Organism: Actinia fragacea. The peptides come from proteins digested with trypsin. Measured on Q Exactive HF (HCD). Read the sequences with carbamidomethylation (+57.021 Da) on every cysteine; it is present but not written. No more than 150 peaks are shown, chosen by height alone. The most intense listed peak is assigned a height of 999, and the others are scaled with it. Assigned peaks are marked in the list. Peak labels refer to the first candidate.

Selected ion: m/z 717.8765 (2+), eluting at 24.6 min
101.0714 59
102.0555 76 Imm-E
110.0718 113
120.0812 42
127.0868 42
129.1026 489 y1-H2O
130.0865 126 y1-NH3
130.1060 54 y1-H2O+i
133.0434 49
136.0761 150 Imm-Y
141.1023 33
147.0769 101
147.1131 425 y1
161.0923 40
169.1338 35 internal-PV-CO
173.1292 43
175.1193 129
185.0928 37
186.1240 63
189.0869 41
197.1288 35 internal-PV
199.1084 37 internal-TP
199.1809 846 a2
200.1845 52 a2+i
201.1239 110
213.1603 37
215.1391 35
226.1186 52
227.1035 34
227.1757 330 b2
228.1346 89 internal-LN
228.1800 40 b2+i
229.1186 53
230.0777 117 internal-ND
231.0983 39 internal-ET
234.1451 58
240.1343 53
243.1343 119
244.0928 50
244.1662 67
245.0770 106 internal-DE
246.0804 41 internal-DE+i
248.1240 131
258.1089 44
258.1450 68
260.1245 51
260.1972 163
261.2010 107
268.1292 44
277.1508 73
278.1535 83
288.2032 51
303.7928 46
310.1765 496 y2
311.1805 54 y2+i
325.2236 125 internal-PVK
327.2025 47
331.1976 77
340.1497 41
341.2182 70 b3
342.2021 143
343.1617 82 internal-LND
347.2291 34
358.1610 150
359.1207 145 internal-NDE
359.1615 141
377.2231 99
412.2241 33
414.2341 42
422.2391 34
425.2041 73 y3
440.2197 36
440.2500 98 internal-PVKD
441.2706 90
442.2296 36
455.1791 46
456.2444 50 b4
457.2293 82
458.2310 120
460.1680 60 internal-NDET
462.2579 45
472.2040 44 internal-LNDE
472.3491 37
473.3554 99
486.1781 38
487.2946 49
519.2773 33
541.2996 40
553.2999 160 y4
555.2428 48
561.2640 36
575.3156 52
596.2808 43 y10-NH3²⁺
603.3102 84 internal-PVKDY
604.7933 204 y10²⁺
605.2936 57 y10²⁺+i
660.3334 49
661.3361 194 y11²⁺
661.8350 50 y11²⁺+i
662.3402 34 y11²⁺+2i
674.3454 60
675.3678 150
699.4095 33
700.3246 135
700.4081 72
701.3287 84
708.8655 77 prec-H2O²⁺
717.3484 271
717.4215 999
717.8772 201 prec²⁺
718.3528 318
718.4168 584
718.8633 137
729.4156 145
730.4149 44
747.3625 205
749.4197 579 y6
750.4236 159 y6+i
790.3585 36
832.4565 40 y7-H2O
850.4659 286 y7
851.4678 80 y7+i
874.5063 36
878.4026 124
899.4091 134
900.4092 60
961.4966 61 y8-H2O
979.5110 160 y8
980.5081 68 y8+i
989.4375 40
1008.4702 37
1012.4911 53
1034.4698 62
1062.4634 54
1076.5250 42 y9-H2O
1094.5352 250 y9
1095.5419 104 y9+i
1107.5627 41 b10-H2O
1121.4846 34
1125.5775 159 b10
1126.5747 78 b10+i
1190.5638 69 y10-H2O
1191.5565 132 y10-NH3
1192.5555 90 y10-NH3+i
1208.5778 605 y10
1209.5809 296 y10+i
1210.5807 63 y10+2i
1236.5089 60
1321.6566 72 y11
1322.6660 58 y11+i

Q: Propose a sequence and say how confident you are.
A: ILNDETPVKDYK
Assignment confidence: high
Likely also present: LSDDQMSVEEQR (2+), giving 175.12 = y1, 201.12 = b2, 561.26 = y4, 660.33 = y5, 747.36 = y6, 878.40 = y7, 1121.48 = y9, 1236.51 = y10